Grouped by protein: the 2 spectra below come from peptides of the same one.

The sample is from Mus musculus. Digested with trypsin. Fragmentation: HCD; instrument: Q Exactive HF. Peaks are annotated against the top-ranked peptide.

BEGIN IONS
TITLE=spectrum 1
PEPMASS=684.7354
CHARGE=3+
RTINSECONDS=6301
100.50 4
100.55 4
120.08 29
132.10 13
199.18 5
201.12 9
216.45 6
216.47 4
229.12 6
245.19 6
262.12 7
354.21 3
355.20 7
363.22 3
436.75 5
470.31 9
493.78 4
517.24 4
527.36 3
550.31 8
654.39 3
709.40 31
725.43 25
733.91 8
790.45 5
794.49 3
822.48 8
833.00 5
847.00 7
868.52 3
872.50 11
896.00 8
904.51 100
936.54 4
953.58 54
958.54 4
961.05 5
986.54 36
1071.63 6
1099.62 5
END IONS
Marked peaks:
120.08  imm(F)
132.10  y1
201.12  LD-28 internal
229.12  LD internal
245.19  y2
262.12  FN internal
354.21  b7-18^2
363.22  b7^2
436.75  b8^2
470.31  b4
493.78  b9^2
517.24  PSAFN internal
550.31  b10^2
654.39  b6
709.40  PNRILD internal
725.43  b7
733.91  b13^2
790.45  b14^2
847.00  b15^2
872.50  b8
896.00  b16-17^2
904.51  b16^2
936.54  y8-17
953.58  y8
958.54  a9
961.05  b17^2
986.54  b9
1071.63  a10
1099.62  b10
Call: TRVLPSAFNIPNRILDIL (confidence 99%)

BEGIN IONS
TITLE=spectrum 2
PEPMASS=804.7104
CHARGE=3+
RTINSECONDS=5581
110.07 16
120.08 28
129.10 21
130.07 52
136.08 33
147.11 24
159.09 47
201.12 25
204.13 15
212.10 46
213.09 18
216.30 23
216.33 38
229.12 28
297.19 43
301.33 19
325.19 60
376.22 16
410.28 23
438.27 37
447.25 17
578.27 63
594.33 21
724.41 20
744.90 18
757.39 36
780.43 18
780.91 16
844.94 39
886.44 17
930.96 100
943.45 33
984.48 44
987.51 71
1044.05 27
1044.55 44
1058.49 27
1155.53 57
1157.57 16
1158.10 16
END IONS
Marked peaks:
110.07  imm(H)
120.08  imm(F)
129.10  y1-18
136.08  imm(Y)
147.11  y1
159.09  imm(W)
204.13  y2
376.22  y4
447.25  y5
578.27  y11^2
594.33  y6
724.41  b7
757.39  y7
943.45  y9
984.48  b9
1058.49  y10
1155.53  y11
Call: TSVSVHLMEWSPDGEYFATAGK (confidence 98%)

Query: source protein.
DmX-like protein 2 (Dmxl2, Q8BPN8).